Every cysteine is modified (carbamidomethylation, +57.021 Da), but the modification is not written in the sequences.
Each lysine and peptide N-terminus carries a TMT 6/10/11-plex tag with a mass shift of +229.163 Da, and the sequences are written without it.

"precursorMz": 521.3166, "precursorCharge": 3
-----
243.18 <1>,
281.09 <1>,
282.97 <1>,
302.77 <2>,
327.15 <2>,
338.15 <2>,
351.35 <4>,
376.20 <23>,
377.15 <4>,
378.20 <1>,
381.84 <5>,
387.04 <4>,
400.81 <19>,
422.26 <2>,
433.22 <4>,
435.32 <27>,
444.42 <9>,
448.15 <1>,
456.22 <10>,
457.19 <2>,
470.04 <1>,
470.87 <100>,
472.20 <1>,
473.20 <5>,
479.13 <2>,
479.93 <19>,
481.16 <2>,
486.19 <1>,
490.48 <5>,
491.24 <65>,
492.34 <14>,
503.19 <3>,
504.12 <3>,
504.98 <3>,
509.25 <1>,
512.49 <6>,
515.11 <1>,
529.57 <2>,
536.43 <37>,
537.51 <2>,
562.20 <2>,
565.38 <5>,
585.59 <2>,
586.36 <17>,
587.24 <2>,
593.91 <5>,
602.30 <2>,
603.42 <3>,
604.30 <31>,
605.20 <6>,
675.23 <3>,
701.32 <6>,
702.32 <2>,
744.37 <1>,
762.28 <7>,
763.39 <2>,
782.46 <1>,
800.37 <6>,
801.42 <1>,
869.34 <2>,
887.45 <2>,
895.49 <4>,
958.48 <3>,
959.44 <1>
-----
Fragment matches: y1 +K 376.20, y2 +D 491.24, y3 +L 604.30, y5 +SA 762.28, y5++ 381.84, b3 +FPQ 602.30, b4 +V 701.32, b5 +V 800.37, b5++ 400.81, b6 +S 887.45, b6++ 444.42, b7 +A 958.48, b7++ 479.93, b8++ +L 536.43, y2-H2O 473.20, y3-H2O 586.36, b2-H2O 456.22, b6-H2O++ 435.32, b7-H2O++ 470.87, b2-H2O isotope 457.19, y2 isotope 492.34, y3-H2O isotope 587.24, y3 isotope 605.20, b4 isotope 702.32, y5 isotope 763.39, b5 isotope 801.42, b7 isotope 959.44
ID: FPQVVSALDK
Chance of being right: 99%
Not ruled out: none
Elemental formula: C67[13C]8H122N14[15N]2O19; Theoretical neutral mass: 1560.9281 Da; Mass error: -0.1 ppm; Bond coverage: 7 of 9; Protein's organism: Homo sapiens; Stretches of unproven order: F1-Q3

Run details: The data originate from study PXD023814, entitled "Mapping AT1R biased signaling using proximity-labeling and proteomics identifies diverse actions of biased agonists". The specimen is from Homo sapiens. Doxycycline-induced AT1R-APEX cells, biotin-phenol/H2O2 labeling, TCA precipitation, streptavidin enrichment, LysC/trypsin on-bead digestion, SL-TMT labeling and pooling, Sep-Pak C18; Orbitrap Fusion / Fusion Lumos LC-MS/MS. Sample details: material: cells (streptavidin-enriched proximity-labeled proteins); genotype: doxycycline-inducible AT1R-APEX overexpression; extract: biotin-streptavidin enrichment; method: TMT multiplexed labeling, Orbitrap. The protease here was trypsin. Fragmentation method: CID. Fragment m/z values are accurate only to about 0.5.